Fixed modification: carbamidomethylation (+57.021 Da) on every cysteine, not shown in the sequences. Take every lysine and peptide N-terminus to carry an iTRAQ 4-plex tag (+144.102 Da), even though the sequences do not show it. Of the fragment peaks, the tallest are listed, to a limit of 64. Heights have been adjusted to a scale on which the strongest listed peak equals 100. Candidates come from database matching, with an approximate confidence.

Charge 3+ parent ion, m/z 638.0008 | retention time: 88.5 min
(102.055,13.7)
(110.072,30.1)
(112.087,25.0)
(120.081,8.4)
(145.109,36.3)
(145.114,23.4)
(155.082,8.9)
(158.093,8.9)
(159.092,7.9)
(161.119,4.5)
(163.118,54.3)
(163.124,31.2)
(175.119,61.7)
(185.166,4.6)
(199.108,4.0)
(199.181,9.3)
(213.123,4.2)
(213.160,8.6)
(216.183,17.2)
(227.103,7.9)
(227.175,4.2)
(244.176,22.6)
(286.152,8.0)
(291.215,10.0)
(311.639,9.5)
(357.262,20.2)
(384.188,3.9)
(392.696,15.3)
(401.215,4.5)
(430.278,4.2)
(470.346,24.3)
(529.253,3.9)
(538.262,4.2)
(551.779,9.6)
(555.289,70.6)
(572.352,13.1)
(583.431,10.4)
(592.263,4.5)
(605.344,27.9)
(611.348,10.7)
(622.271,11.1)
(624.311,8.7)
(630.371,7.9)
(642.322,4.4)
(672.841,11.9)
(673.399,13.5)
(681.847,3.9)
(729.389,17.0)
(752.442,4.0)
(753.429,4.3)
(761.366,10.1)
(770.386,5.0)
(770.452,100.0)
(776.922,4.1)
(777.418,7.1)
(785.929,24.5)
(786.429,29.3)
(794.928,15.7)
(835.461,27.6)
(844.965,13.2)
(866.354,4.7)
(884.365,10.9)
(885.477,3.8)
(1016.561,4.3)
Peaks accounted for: 102.055 [imm. E] | 110.072 [imm. H] | 112.087 [imm. R-NH3] | 145.109 [cleaved tag] | 155.082 [internal-PG] | 158.093 [y1-NH3] | 175.119 [y1] | 199.108 [internal-PE-CO] | 199.181 [internal-LL-CO] | 216.183 [a1] | 227.103 [internal-PE] | 227.175 [internal-LL] | 244.176 [b1] | 286.152 [y2-H2O] | 357.262 [b2] | 384.188 [y3-NH3] | 401.215 [y3] | 470.346 [b3] | 538.262 [y5-NH3] | 551.779 [y10-H3PO4 2+] | 555.289 [y5] | 583.431 [b4] | 605.344 [precursor-H3PO4 3+] | 624.311 [y6-H3PO4] | 630.371 [b10-H3PO4 2+] | 672.841 [y12-H3PO4 2+] | 729.389 [y13-H3PO4 2+] | 761.366 [y7-H3PO4] | 785.929 [y14-H3PO4 2+] | 786.429 [y14-H3PO4 2+ iso1]
ID: VLLLEANRHS(+79.97)PGPER, probability 0.99
Modified residues: phosphorylation on S10
Formula: C77[13C]3H135N25[15N]O26P
Error: -2.3 ppm
Measured neutral mass: 1910.981 Da

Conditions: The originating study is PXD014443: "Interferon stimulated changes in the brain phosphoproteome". Derived from Mus musculus. Conditions of this sample: material: primary astrocytes; extract: singly phosphorylated peptides; fraction: 2. The protease used was trypsin. The experiment used Q Exactive as its mass spectrometer.